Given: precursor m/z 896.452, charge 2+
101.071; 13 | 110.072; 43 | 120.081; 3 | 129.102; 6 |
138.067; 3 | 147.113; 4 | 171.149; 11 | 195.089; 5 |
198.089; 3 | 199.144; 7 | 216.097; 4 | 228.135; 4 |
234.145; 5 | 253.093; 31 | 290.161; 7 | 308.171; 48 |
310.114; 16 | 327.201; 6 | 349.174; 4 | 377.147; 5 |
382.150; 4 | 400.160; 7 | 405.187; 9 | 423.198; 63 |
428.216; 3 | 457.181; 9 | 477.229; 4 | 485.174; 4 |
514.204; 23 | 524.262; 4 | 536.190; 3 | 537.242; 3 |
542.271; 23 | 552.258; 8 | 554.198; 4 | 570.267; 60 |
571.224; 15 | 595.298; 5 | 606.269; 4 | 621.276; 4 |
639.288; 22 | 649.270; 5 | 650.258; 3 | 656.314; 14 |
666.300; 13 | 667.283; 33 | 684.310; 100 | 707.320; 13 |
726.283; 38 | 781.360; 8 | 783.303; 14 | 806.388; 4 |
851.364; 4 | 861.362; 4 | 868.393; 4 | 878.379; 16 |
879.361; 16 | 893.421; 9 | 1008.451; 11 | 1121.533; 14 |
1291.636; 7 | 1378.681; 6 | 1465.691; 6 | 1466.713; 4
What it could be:
1) VVQSSGILDSVTEQDSK | 0.90
Modified residues: none
Chemical formula: C74H126N20O31
Calculated mass: 1790.8898 Da
Share of listed intensity explained: 16%
Backbone bonds with an ion: 14 of 16
Precursor neutral mass: 1790.889 Da
Peptide ends: one end was not made by the enzyme
Peaks accounted for:
  101.071 Q immonium
  129.102 y1-H2O
  147.113 y1
  171.149 a2
  199.144 b2
  234.145 y2
  327.201 b3
  349.174 y3
  477.229 y4
  552.258 y10-H2O++
  606.269 y5
  707.320 y6
  806.388 y7
  893.421 y8
  1008.451 y9
  1121.533 y10
  1291.636 y12
  1378.681 y13
  1465.691 y14

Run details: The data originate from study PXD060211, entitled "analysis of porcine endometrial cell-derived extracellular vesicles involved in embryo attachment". The sample originates from Sus scrofa domesticus. EVs isolated from serum-free conditioned medium of primary endometrial cells; proteins separated by 12.5% SDS-PAGE, in-gel trypsin digestion; nano-RP C18 LC (100 min gradient) on Q Exactive Plus, DDA; emPAI quantification. Proteins were digested with trypsin.